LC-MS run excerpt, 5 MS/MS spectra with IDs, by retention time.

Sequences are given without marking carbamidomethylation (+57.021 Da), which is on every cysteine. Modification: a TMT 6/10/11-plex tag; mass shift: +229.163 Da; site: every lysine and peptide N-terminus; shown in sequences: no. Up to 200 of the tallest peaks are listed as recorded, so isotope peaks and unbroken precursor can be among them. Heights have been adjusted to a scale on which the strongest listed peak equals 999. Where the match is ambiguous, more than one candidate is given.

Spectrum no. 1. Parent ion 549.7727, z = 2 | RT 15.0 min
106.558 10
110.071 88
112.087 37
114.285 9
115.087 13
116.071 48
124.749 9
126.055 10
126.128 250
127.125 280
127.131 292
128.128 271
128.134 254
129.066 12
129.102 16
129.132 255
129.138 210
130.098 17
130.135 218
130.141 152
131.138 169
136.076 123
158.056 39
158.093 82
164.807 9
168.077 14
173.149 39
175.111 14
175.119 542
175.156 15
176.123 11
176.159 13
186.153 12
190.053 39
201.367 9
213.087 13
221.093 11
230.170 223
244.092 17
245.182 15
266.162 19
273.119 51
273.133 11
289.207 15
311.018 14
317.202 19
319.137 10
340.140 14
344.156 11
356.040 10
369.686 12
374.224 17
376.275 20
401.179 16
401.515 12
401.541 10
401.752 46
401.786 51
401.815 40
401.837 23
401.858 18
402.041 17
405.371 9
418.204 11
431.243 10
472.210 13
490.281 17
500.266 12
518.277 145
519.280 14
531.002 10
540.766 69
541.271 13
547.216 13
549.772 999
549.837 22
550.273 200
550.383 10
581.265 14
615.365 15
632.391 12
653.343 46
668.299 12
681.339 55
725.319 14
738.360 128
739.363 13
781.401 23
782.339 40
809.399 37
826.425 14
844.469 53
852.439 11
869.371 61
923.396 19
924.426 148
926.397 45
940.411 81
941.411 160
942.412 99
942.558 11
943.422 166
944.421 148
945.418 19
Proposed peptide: SGGSYGADR
ID confidence: very high, 99%
Other contenders: none close
Elemental formula: C42[13C]4H72N13[15N]O17
Taxon: Rattus norvegicus
Ions assigned: 549.772 [parent++], 175.119 [y1], 127.131 [reporter], 127.125 [reporter], 128.128 [reporter], 129.132 [reporter], 128.134 [reporter], 126.128 [reporter], 230.170 [tag ion], 130.135 [reporter], 129.138 [reporter], 550.273 [parent++ 13C], 131.138 [reporter], 130.141 [reporter], 924.426 [b8], 518.277 [b4], 738.360 [b6], 136.076 [Y immonium], 158.093 [y1-NH3], 540.766 [parent-H2O++], 681.339 [b5], 273.119 [y2-NH3], 653.343 [a5], 782.339 [y8], 809.399 [b7], 112.087 [R-NH3 immonium], 781.401 [a7], 317.202 [b1], 490.281 [a4], 374.224 [b2], 244.092 [int GAD], 401.179 [y4-NH3], 289.207 [a1], 581.265 [y5], 519.280 [b4 13C], 725.319 [y7], 541.271 [parent-H2O++ 13C], 739.363 [b6 13C], 500.266 [b4-H2O], 668.299 [y6], 129.066 [int GA], 176.123 [y1 13C], 418.204 [y4], 344.156 [y3-NH3], 221.093 [int YG], 431.243 [b3]

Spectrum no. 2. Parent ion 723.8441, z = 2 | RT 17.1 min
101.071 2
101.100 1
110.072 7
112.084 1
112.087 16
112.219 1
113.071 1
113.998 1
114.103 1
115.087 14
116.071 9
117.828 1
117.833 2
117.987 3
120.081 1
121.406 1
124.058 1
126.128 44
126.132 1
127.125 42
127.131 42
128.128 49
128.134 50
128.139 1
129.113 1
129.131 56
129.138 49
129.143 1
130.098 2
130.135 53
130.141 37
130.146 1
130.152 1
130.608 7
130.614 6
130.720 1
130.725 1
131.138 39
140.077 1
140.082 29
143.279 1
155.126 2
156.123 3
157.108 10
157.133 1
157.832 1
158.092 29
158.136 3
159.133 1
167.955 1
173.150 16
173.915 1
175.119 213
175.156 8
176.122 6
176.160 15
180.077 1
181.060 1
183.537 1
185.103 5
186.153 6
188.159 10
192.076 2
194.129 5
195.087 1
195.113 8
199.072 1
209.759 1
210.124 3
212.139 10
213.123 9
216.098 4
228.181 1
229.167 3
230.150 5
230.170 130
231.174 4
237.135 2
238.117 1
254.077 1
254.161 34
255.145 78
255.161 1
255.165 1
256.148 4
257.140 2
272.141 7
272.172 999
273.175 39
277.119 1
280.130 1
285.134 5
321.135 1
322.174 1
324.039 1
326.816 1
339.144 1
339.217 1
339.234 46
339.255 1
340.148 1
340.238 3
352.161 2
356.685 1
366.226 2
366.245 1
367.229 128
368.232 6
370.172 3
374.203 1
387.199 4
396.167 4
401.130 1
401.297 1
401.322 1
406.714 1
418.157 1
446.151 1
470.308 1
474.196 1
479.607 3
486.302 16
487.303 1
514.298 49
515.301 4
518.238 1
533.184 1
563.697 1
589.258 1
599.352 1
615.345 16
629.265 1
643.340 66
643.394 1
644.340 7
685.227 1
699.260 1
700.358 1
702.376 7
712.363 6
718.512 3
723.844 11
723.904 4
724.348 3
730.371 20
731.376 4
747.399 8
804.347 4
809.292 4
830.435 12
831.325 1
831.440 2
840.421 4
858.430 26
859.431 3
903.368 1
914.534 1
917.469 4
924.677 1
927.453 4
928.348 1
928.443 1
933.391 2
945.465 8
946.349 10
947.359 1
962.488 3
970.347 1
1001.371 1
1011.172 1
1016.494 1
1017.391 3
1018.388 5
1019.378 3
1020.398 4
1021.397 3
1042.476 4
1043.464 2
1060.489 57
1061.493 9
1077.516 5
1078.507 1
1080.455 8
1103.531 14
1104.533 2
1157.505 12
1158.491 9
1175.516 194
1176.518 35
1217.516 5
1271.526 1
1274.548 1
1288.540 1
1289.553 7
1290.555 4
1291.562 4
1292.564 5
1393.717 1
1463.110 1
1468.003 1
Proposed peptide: HFESQSDDPR
ID confidence: very high, 99%
Other contenders: none close
Elemental formula: C58[13C]4H92N17[15N]O22
Taxon: Rattus norvegicus
Ions assigned: 272.172 [y2], 175.119 [y1], 1175.516 [b8], 230.170 [tag ion], 367.229 [b1], 255.145 [y2-NH3], 643.340 [b3], 1060.489 [b7], 129.131 [reporter], 130.135 [reporter], 128.134 [reporter], 514.298 [b2], 129.138 [reporter], 128.128 [reporter], 339.234 [a1], 126.128 [reporter], 127.125 [reporter], 127.131 [reporter], 131.138 [reporter], 273.175 [y2 13C], 130.141 [reporter], 1176.518 [b8 13C], 254.161 [y2-H2O], 158.092 [y1-NH3], 858.430 [b5], 730.371 [b4], 615.345 [a3], 486.302 [a2], 112.087 [R-NH3 immonium], 830.435 [a5], 1157.505 [b8-H2O], 723.844 [parent++], 157.108 [y1-H2O], 1061.493 [b7 13C], 1158.491 [b8-NH3], 1080.455 [y9], 945.465 [b6], 110.072 [H immonium], 644.340 [b3 13C], 702.376 [a4], 712.363 [b4-H2O], 176.122 [y1 13C], 368.232 [b1 13C], 840.421 [b5-H2O], 917.469 [a6], 731.376 [b4 13C], 216.098 [int SQ], 804.347 [y7], 515.301 [b2 13C], 387.199 [y3], 1042.476 [b7-H2O], 231.174 [tag ion 13C], 256.148 [y2-NH3 13C], 927.453 [b6-H2O], 370.172 [y3-NH3], 859.431 [b5 13C], 724.348 [parent++ 13C], 340.238 [a1 13C], 831.440 [a5 13C], 1043.464 [b7-NH3], 101.071 [Q immonium], 933.391 [y8], 255.165 [y2-H2O 13C], 277.119 [int FE], 129.143 [reporter], 120.081 [F immonium], 130.146 [reporter], 487.303 [a2 13C], 128.139 [reporter], 589.258 [y5], 446.151 [int QSDD], 126.132 [reporter], 418.157 [int SQSD], 928.443 [b6-NH3], 129.113 [R immonium]

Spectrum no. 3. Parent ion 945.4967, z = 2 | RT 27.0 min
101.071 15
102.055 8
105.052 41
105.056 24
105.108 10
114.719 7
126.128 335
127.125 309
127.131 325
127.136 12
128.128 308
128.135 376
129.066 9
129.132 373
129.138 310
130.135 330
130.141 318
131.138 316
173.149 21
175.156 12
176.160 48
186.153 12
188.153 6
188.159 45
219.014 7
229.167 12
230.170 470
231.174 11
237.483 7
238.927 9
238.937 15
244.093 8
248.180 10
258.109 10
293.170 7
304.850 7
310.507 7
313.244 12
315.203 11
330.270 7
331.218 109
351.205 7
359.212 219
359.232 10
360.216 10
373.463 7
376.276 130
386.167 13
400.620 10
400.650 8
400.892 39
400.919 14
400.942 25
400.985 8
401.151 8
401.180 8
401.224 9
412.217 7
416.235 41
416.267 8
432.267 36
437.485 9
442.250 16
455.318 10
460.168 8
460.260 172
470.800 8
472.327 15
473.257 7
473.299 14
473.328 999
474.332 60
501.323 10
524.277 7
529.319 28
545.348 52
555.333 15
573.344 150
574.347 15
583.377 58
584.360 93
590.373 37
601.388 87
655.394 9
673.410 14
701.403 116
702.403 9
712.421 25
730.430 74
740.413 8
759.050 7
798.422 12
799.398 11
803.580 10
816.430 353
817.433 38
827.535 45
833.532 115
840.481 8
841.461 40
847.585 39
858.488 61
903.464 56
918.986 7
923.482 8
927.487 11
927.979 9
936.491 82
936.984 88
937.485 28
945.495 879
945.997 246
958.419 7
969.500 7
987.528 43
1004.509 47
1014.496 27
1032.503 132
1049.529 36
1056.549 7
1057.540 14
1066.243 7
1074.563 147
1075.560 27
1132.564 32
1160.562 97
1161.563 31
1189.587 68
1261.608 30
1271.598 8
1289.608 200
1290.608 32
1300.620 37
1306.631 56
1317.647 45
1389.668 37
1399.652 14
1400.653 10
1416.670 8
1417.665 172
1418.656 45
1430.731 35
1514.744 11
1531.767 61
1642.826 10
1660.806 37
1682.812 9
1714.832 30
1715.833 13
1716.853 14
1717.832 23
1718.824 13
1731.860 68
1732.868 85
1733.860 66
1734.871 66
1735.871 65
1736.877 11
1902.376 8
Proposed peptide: ETLQDSEQEQPK
ID confidence: very high, 99%
Other contenders: none close
Elemental formula: C74[13C]8H134N18[15N]2O30
Ions assigned: 473.328 [y2], 945.495 [parent++], 230.170 [tag ion], 128.135 [reporter], 129.132 [reporter], 816.430 [b5], 126.128 [reporter], 130.135 [reporter], 127.131 [reporter], 130.141 [reporter], 131.138 [reporter], 129.138 [reporter], 127.125 [reporter], 128.128 [reporter], 945.997 [parent++ 13C], 359.212 [b1], 1289.608 [b9], 1417.665 [b10], 460.260 [b2], 573.344 [b3], 1074.563 [y7], 1032.503 [b7], 376.276 [y1], 701.403 [b4], 331.218 [a1], 1160.562 [b8], 584.360 [y3-NH3], 936.984 [parent-H2O++ 13C], 601.388 [y3], 936.491 [parent-H2O++], 730.430 [y4], 1189.587 [y8], 858.488 [y5], 1531.767 [y11], 474.332 [y2 13C], 583.377 [y3-H2O], 903.464 [b6], 545.348 [a3], 1004.509 [a7], 1317.647 [y9], 987.528 [y6], 841.461 [y5-NH3], 817.433 [b5 13C], 1300.620 [y9-NH3], 1389.668 [a10], 432.267 [a2], 1430.731 [y10], 1132.564 [a8], 1290.608 [b9 13C], 1161.563 [b8 13C], 1261.608 [a9], 937.485 [parent-H2O++ 13C2], 1075.560 [y7 13C], 1014.496 [b7-H2O], 712.421 [y4-H2O], 442.250 [b2-H2O], 555.333 [b3-H2O], 101.071 [Q immonium], 574.347 [b3 13C], 1057.540 [y7-NH3], 673.410 [a4], 1399.652 [b10-H2O], 386.167 [int QEQ], 127.136 [reporter], 798.422 [b5-H2O], 799.398 [b5-NH3], 231.174 [tag ion 13C], 258.109 [int EQ], 1400.653 [b10-H2O 13C], 455.318 [y2-H2O], 360.216 [b1 13C], 702.403 [b4 13C], 244.093 [int QD], 840.481 [y5-H2O], 1271.598 [b9-H2O], 460.168 [int QDSE], 102.055 [E immonium], 1056.549 [y7-H2O]

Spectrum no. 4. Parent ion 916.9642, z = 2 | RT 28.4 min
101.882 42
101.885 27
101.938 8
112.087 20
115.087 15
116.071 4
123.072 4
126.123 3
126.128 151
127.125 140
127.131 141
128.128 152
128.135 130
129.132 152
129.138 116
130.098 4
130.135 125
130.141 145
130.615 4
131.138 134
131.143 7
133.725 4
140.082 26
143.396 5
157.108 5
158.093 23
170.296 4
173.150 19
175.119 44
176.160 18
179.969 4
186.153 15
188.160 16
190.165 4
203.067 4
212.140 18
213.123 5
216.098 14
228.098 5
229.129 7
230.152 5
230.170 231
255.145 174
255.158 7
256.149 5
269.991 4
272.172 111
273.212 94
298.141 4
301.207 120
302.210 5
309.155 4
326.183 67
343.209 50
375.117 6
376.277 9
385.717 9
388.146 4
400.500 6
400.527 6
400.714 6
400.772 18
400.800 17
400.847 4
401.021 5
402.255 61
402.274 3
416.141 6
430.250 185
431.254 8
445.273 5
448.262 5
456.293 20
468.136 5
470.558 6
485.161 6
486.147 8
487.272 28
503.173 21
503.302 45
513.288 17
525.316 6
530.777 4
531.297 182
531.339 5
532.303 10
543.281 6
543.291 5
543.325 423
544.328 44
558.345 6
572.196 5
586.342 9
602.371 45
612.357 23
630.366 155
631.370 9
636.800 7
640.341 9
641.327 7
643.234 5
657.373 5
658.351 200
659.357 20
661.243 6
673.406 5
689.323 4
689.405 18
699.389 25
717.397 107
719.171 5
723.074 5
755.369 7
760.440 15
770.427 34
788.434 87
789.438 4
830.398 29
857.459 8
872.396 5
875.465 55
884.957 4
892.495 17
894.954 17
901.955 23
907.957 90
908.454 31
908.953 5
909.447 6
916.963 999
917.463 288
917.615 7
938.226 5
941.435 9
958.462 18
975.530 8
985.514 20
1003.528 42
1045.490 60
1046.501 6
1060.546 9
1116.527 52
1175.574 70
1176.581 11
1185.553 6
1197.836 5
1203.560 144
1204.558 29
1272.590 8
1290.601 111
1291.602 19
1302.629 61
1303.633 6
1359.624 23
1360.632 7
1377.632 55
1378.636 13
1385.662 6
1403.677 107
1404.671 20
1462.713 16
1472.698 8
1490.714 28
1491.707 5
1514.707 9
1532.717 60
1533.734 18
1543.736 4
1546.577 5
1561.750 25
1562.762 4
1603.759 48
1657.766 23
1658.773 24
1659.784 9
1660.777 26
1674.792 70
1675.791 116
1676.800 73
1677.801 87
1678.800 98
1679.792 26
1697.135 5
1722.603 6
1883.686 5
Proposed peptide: AETVSASQGDDSIAPR
ID confidence: very high, 99%
Other contenders: none close
Elemental formula: C72[13C]4H126N21[15N]O30
Ions assigned: 916.963 [parent++], 543.325 [y5], 917.463 [parent++ 13C], 230.170 [tag ion], 658.351 [y6], 430.250 [b2], 531.297 [b3], 255.145 [y2-NH3], 630.366 [b4], 129.132 [reporter], 128.128 [reporter], 126.128 [reporter], 130.141 [reporter], 1203.560 [y12], 127.131 [reporter], 127.125 [reporter], 131.138 [reporter], 128.135 [reporter], 130.135 [reporter], 301.207 [b1], 129.138 [reporter], 1290.601 [b11], 272.172 [y2], 717.397 [b5], 1403.677 [y14], 273.212 [a1], 907.957 [parent-H2O++], 788.434 [b6], 1175.574 [b10], 326.183 [y3-NH3], 402.255 [a2], 1302.629 [y13], 1532.717 [y15], 1045.490 [y10], 875.465 [b7], 1377.632 [b12], 1116.527 [y11], 343.209 [y3], 602.371 [a4], 503.302 [a3], 544.328 [y5 13C], 175.119 [y1], 1003.528 [b8], 770.427 [b6-H2O], 908.454 [parent-H2O++ 13C], 830.398 [y8], 1204.558 [y12 13C], 1490.714 [b13], 1561.750 [b14], 699.389 [b5-H2O], 158.093 [y1-NH3], 1359.624 [b12-H2O], 612.357 [b4-H2O], 1404.671 [y14 13C], 659.357 [y6 13C], 985.514 [b8-H2O], 456.293 [y4], 112.087 [R-NH3 immonium], 1291.602 [b11 13C], 689.405 [a5], 958.462 [y9], 513.288 [b3-H2O], 1462.713 [a13], 760.440 [a6], 216.098 [int SQ], 1378.636 [b12 13C], 1176.581 [b10 13C], 532.303 [b3 13C], 1060.546 [b9], 640.341 [y6-H2O], 941.435 [y9-NH3], 631.370 [b4 13C], 1514.707 [y15-H2O], 1472.698 [b13-H2O], 857.459 [b7-H2O], 1272.590 [b11-H2O], 975.530 [a8], 431.254 [b2 13C], 1360.632 [b12-H2O 13C], 755.369 [y7-H2O], 131.143 [reporter], 641.327 [y6-NH3], 525.316 [y5-H2O], 1303.633 [y13 13C], 1185.553 [y12-H2O], 416.141 [int QGDD], 375.117 [int GDDS], 1046.501 [y10 13C], 909.447 [parent-H2O++ 13C3], 1385.662 [y14-H2O], 256.149 [y2-NH3 13C], 157.108 [y1-H2O], 1491.707 [b13 13C], 302.210 [b1 13C], 908.953 [parent-H2O++ 13C2], 203.067 [int DS], 388.146 [int SQGD], 1562.762 [b14 13C], 1543.736 [b14-H2O], 789.438 [b6 13C], 126.123 [reporter]

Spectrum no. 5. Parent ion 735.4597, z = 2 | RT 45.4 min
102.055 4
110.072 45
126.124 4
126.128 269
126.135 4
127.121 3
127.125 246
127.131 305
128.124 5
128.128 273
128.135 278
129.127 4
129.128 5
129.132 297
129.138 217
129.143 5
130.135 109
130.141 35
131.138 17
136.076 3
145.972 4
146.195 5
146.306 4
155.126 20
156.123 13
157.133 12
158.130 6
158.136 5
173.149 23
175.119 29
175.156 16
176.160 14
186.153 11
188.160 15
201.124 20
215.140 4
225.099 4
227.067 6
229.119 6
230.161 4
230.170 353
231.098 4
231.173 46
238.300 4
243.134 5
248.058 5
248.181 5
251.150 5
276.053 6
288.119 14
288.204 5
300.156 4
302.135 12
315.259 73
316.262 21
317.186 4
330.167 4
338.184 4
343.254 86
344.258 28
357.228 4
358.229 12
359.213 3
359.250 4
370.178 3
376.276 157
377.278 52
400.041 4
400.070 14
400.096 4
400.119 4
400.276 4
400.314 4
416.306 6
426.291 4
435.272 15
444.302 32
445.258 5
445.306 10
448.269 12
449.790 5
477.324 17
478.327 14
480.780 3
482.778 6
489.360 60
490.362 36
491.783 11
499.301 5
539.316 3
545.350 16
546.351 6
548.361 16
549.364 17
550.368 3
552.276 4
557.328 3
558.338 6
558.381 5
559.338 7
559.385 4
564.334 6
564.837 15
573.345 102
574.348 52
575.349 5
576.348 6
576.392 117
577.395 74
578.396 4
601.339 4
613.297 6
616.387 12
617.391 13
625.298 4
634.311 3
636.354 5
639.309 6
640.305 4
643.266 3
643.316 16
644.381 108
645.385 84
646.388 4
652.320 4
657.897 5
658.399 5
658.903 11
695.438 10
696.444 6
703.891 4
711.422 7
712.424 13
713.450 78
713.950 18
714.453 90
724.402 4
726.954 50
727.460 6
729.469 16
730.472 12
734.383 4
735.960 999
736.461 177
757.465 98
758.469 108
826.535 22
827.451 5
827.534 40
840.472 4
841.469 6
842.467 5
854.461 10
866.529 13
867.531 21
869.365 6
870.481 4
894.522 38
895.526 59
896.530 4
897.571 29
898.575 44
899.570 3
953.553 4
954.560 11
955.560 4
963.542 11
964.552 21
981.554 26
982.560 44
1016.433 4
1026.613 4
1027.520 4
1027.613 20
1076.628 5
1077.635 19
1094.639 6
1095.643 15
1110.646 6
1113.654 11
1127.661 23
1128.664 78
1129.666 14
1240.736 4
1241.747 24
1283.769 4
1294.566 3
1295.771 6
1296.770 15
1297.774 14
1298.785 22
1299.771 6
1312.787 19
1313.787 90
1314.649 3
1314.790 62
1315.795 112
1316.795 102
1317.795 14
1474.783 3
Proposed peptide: ITEALHSIK
ID confidence: very high, 99%
Other contenders: none close
Elemental formula: C61[13C]8H118N14[15N]2O18
Taxon: Rattus norvegicus
Ions assigned: 230.170 [tag ion], 127.131 [reporter], 129.132 [reporter], 128.135 [reporter], 128.128 [reporter], 126.128 [reporter], 127.125 [reporter], 129.138 [reporter], 376.276 [y1], 576.392 [y3], 130.135 [reporter], 644.381 [b4], 573.345 [b3], 757.465 [b5], 343.254 [b1], 645.385 [b4 13C], 713.450 [y4], 577.395 [y3 13C], 315.259 [a1], 489.360 [y2], 377.278 [y1 13C], 574.348 [b3 13C], 231.173 [tag ion 13C], 110.072 [H immonium], 894.522 [b6], 490.362 [y2 13C], 130.141 [reporter], 444.302 [b2], 897.571 [y6], 344.258 [b1 13C], 981.554 [b7], 1127.661 [y8], 826.535 [y5], 316.262 [a1 13C], 201.124 [int SI], 131.138 [reporter], 545.350 [a3], 729.469 [a5], 866.529 [a6], 616.387 [a4], 730.472 [a5 13C], 302.135 [int TEA], 963.542 [b7-H2O], 695.438 [y4-H2O], 445.306 [b2 13C], 546.351 [a3 13C], 1094.639 [b8], 564.334 [y8++], 416.306 [a2], 696.444 [y4-H2O 13C], 129.143 [reporter], 1076.628 [b8-H2O], 251.150 [int LH], 575.349 [b3 13C2], 129.128 [reporter], 128.124 [reporter], 558.381 [y3-H2O], 338.184 [int LHS], 225.099 [int HS], 1026.613 [y7], 646.388 [b4 13C2], 126.124 [reporter], 126.135 [reporter], 426.291 [b2-H2O], 102.055 [E immonium], 129.127 [reporter], 357.228 [y4++], 231.098 [int TE], 578.396 [y3 13C2], 359.250 [y1-NH3], 127.121 [reporter]

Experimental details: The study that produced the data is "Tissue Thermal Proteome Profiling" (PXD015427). The sample material stems from Rattus norvegicus. Thermal proteome profiling is applied to tissues from animals dosed with the histone deacetylase inhibitor panobinostat, and to whole blood, to map proteome-wide thermal stability and organ-specific target and off-target engagement. Samples heated across a temperature range are multiplexed with TMT10 labels, so each run holds several temperature points. Protein cleavage by trypsin. Data were collected with HCD fragmentation on Q Exactive.